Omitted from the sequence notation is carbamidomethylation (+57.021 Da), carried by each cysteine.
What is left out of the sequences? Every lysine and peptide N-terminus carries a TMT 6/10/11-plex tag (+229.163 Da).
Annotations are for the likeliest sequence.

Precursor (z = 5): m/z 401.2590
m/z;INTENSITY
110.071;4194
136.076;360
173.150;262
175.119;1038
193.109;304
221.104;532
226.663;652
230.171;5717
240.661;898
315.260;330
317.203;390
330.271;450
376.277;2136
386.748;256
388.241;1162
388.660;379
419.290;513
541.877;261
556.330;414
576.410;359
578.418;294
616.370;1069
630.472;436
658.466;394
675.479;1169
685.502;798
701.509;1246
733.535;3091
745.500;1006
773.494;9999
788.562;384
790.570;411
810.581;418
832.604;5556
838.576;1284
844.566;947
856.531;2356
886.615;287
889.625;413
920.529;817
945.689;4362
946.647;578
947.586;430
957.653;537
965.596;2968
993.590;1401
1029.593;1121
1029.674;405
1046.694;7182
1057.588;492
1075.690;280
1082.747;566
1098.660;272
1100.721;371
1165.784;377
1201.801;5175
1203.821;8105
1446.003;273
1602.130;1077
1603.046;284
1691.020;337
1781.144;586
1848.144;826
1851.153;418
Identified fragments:
110.071	immonium H
230.171	intact tag
376.277	y1
541.877	y5++
630.472	a2
658.466	b2
733.535	y2
745.500	a3
773.494	b3
832.604	y3
856.531	b4-CH4SO
920.529	b4
945.689	y4
993.590	b5-CH4SO
1029.593	a5
1057.588	b5
1082.747	y5
1165.784	y6-CH4SO
Rank 1: AKDM(+15.99)HLVKK (99%)
Modified residues: oxidation on M4; Molecular formula: C79[13C]16H164N18[15N]4O21S; Calculated mass: 2001.2580 Da; Precursor mass error: +0.3 ppm; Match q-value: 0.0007; Protein: Rab3 GTPase-activating protein non-catalytic subunit (RAB3GAP2, Q9H2M9); Protein's organism: Homo sapiens; Residues the ladder does not order: A1-K2

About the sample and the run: Taxonomy: Homo sapiens. The sample: strain: iPSC line with NKX2-1 GFP and SFTPC tdTomato reporters; material: iPSC-derived alveolar epithelial type 2 cells; genotype: doxycycline-inducible KRAS G12D in AAVS1; extract: whole proteome; tmt mix: doxycycline vs vehicle. Enzymatic digestion was performed using trypsin. MS used: Q Exactive HF-X. Fragment m/z values are singly charged equivalents where a charge could be assigned, and as recorded otherwise.